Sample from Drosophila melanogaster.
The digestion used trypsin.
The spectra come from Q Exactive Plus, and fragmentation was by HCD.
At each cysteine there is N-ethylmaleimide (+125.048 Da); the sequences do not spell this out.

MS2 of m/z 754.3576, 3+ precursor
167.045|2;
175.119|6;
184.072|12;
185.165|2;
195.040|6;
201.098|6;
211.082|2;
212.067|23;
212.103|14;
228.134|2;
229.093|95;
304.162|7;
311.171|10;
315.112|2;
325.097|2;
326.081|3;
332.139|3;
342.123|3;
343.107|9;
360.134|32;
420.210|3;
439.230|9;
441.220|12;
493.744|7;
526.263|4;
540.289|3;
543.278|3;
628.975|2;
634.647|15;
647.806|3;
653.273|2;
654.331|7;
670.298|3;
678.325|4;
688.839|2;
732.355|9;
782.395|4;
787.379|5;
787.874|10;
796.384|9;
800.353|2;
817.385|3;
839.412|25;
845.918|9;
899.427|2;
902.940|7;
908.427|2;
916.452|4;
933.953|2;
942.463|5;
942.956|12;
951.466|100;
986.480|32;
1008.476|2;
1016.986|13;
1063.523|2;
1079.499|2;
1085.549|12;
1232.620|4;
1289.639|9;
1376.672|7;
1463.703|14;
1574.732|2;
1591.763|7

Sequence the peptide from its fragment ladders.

Since the precursor at m/z 754.3576 has charge 3+, its neutral mass is 2260.051 Da.

Reading the y ions from the C-terminus, with water plus a proton (19.018) as the start:
y1 175.119: +156.101 = R
y2 304.162: +129.043 = E
y3 441.220: +137.058 = H
y4 540.289: +99.069 = V
y5 654.331: +114.042 = N
y6 782.395: +128.064 = Q
y7 839.412: +57.017 = G
y8 986.480: +147.068 = F
y9 1085.549: +99.069 = V
y10 1232.620: +147.071 = F
y11 1289.639: +57.019 = G
y12 1376.672: +87.033 = S
y13 1463.703: +87.031 = S
y14 1591.763: +128.060 = Q
How far from the last y ion to MH+? 669.30 = a gap of unknown composition

b ladder, starting at 1.007 for a proton, read from the N-terminus:
b2 229.093: +228.086 = possibly M + P, or N + N
b3 360.134: +131.041 = M
b ion 670.298: +310.164 = a gap of unknown composition

Result: <gap 228.086>M<gap 310.164>QSSGFVFGQNVHER, incomplete where a mass is shown.

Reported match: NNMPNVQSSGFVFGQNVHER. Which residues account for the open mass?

The gap of 228.086 is NN, calculated 228.086.
The gap of 310.164 is PNV, calculated 310.164.
Calculated mass 2260.044 Da; observed 2260.051 Da.

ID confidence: 99%
Labelled peaks:
175.119,y1
201.098,a2
211.082,b2-H2O
212.067,b2-NH3
212.103,int PN
228.134,int VQ
229.093,b2
304.162,y2
311.171,int PNV
332.139,a3
342.123,b3-H2O
343.107,b3-NH3
360.134,b3
420.210,y7 2+
439.230,int PNVQ
441.220,y3
493.744,y8 2+
526.263,int PNVQS
540.289,y4
543.278,y9 2+
634.647,y17 3+
653.273,b6-NH3
654.331,y5
670.298,b6
678.325,y18 3+
688.839,y12 2+
732.355,y13 2+
782.395,y6
787.379,y14-H2O 2+
787.874,y14-NH3 2+
796.384,y14 2+
839.412,y7
845.918,y15 2+
902.940,y16 2+
942.463,y17-H2O 2+
942.956,y17-NH3 2+
951.466,y17 2+
986.480,y8
1008.476,y18-NH3 2+
1016.986,y18 2+
1085.549,y9
1232.620,y10
1289.639,y11
1376.672,y12
1463.703,y13
1574.732,y14-NH3
1591.763,y14